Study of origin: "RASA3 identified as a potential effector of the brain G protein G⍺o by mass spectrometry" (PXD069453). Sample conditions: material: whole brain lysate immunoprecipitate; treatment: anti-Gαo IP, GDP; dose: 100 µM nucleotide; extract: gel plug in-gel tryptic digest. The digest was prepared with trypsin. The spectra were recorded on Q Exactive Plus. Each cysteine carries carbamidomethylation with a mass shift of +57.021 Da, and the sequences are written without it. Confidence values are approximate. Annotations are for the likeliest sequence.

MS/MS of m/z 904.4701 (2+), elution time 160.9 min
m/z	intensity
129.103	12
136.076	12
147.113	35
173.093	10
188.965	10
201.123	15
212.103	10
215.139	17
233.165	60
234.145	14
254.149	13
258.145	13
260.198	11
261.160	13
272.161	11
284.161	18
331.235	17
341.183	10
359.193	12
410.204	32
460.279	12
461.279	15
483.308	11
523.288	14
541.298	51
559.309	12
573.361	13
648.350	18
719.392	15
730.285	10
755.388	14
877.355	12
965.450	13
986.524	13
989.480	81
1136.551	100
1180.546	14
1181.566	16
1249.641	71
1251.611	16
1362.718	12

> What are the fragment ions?
147.113 y1 | 260.198 y2 | 331.235 y3 | 460.279 y4 | 573.361 y5 | 989.480 y9 | 1136.551 y10 | 1249.641 y11 | 1362.718 y12 | 258.145 b3 | 359.193 b4 | 559.309 b6 | 129.103 y1-18 | 341.183 b4-18 | 541.298 b6-18 | 201.123 internal SL | 215.139 internal IT | 233.165 internal LF-28 | 254.149 internal GIT-18 | 261.160 internal LF | 272.161 internal GIT | 461.279 internal SLLF

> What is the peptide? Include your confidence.
SGITSLLFGEDDLEALK
Confidence: very strong, 99%
Close rivals: none in contention

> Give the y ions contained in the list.
y1, y2, y3, y4, y5, y9, y10, y11 and y12.

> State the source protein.
Small G protein signaling modulator 3 (Sgsm3, Q8VCZ6), residues 406 to 422.

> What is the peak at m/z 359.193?
The ion b4 accounts for m/z 359.193: the first 4 residues (SGIT), charge 1+.